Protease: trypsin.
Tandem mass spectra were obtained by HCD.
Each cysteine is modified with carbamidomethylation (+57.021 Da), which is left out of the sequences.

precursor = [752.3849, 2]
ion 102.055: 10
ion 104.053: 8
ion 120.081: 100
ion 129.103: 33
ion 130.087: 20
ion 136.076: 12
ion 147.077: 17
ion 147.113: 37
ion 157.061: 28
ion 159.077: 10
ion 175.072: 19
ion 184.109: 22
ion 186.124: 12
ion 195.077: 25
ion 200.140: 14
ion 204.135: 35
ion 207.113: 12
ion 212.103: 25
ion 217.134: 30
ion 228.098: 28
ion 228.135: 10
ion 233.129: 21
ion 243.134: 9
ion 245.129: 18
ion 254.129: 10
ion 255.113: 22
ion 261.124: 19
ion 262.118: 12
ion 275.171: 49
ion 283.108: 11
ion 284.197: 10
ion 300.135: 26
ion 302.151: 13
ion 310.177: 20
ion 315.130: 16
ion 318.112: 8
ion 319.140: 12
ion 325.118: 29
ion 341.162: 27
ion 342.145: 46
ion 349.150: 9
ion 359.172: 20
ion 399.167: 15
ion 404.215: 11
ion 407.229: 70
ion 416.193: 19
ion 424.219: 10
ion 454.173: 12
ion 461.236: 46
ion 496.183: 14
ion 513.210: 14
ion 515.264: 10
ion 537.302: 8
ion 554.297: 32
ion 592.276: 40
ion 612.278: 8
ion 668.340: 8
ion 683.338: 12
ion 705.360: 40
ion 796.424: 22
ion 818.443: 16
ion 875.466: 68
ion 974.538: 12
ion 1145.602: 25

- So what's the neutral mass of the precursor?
  From (m/z − 1.00728) × 2 we get 1502.755 Da.

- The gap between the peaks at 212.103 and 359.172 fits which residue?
  That is a gap of 147.069, so it matches phenylalanine (F) (residue mass 147.068).

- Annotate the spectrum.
    147.113 y1 +K
  204.135 y2 +G
  275.171 y3 +A
  404.215 y4 +E
  461.236 y5 +G
  592.276 y6 +M
  705.360 y7 +L
  818.443 y8 +L
  875.466 y9 +G
  974.538 y10 +V
  1145.602 y12 +GN
  212.103 b2 +NP
  359.172 b3 +F
  416.193 b4 +G
  129.103 y1-H2O
  130.087 y1-NH3
  186.124 y2-H2O
  195.077 b2-NH3
  341.162 b3-H2O
  342.145 b3-NH3
  399.167 b4-NH3
  513.210 b5-NH3
  612.278 b6-NH3
  184.109 a2
  217.134 int PF-CO
  245.129 int PF
  284.197 int GLL
  302.151 int PFG
  315.130 int GEAG
  318.112 int MGE
  319.140 int FGN
  515.264 int PFGNV
  102.055 E immonium
  104.053 M immonium
  120.081 F immonium

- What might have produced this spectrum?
  NPFGNVGLLMGEAGK (confidence 0.99)

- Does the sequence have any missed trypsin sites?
  No site was missed.

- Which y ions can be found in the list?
  y1, y2, y3, y4, y5, y6, y7, y8, y9, y10 and y12.

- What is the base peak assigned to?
  You are looking at F immonium at m/z 120.081, which corresponds to the immonium ion of phenylalanine.

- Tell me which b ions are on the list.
  b2, b3 and b4.